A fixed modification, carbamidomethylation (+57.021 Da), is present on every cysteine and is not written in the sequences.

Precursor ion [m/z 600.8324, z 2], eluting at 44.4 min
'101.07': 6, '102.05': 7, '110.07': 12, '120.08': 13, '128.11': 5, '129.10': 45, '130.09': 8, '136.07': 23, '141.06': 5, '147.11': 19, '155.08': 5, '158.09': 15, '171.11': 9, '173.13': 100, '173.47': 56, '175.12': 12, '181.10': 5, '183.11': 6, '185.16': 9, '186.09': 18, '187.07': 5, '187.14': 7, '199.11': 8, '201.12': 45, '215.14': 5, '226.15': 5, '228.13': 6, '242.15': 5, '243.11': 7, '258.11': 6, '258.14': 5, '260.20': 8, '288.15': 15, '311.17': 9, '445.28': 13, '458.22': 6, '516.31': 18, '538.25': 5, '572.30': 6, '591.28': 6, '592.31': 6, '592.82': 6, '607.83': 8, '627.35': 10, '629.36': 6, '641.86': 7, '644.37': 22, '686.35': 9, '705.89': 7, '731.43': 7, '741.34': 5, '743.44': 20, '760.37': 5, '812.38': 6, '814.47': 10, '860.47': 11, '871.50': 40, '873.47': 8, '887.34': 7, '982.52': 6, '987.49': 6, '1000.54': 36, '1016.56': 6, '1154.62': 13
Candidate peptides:
* SLEGAVQAGQIK: confident
Mods: none
Formula: C51H89N15O18
Calculated monoisotopic mass: 1199.6510 Da
Matched intensity: 59%
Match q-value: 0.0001
Observed mass: 1199.650 Da
Assigned peaks:
mz,ion
101.07,imm. Q
102.05,imm. E
129.10,y1-H2O
130.09,y1-NH3
147.11,y1
158.09,int. GQ-CO
171.11,int. AV
173.13,a2
183.11,b2-H2O
186.09,int. GQ
187.07,int. EG
201.12,b2
228.13,int. VQ
242.15,int. QI
258.11,int. EGA
260.20,y2
445.28,y4
458.22,b5
516.31,y5
627.35,y6-NH3
644.37,y6
743.44,y7
814.47,y8
871.50,y9
982.52,y10-H2O
1000.54,y10

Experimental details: Organism: Labeo rohita. Enzyme: trypsin. The instrument was Orbitrap Fusion, and the fragmentation method was HCD.